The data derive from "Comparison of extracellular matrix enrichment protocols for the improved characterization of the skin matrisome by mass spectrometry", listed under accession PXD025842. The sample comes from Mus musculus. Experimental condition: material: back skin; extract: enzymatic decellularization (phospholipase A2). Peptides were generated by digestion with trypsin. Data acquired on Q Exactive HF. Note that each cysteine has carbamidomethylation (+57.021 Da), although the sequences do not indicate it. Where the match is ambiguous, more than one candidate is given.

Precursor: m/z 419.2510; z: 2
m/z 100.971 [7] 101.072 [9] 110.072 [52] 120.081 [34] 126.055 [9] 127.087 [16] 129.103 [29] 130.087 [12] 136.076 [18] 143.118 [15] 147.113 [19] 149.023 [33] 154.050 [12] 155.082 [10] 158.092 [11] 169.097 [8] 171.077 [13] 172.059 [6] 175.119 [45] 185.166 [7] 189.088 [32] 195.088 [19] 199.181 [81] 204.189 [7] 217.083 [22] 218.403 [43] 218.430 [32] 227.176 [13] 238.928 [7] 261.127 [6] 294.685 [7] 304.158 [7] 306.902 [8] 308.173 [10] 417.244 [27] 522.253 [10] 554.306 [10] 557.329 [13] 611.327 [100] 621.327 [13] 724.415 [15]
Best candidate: LLGHLER
Certainty: uncertain
Close rivals: LIGHLER (uncertain)
The I/L forms fit the peaks equally well.
Neutral mass: 836.487 Da
Interpreted peaks, taking the likeliest candidate: imm(H) (110.072), y(1)-NH3+ (158.092), y(1)+ (175.119), int(GH) (195.088), a(2)+ (199.181), b(2)+ (227.176), y(2)+ (304.158), int(LGH) (308.173), y(3)+ (417.244), y(4)+ (554.306), y(5)+ (611.327), y(6)+ (724.415)